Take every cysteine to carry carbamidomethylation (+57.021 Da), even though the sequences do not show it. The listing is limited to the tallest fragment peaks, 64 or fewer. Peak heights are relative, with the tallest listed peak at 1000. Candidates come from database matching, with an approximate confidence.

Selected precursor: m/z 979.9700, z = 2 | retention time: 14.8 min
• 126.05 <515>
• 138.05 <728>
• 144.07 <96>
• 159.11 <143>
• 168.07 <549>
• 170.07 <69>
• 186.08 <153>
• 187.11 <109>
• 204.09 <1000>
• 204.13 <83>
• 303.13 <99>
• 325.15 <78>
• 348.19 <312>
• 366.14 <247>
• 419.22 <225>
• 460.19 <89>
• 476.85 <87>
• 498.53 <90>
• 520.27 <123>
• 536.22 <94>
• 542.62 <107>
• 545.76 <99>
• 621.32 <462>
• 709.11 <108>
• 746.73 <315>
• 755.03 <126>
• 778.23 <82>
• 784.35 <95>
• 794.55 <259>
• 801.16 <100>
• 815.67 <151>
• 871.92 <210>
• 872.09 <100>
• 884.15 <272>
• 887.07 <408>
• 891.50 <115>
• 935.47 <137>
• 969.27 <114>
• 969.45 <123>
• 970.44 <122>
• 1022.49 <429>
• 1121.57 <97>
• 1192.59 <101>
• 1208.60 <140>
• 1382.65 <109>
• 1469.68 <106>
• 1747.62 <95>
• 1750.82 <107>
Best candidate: SVSSQSSSSVSSQVTTAGSGK isolated at M+1, probability 0.90
Elemental formula: C76H132N24O36
Calculated mass: 1956.9236 Da
Intensity explained: 28%
Cleavages seen: 12 of 20
Source protein: CDKN2A-interacting protein (CDKN2AIP, Q9NXV6)
Species: Homo sapiens
Observed mass: 1957.925 Da (M+1 peak)
Order taken from the database: S1-V2, S3-Q5, S12-V14, G18-S19, G20-K21
Annotated peaks: 204.13 y2 +GK, 348.19 y4 +GS, 419.22 y5 +A, 520.27 y6 +T, 621.32 y7 +T, 935.47 y10 +SQV, 1022.49 y11 +S, 1121.57 y12 +V, 1208.60 y13 +S, 1382.65 y15 +SS, 1469.68 y16 +S, 187.11 b2 +SV, 159.11 a2, 970.44 precursor-H2O^2, 303.13 internal SSQ

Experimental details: Source organism: Homo sapiens. Proteolysis was carried out with trypsin. Fragmentation = HCD.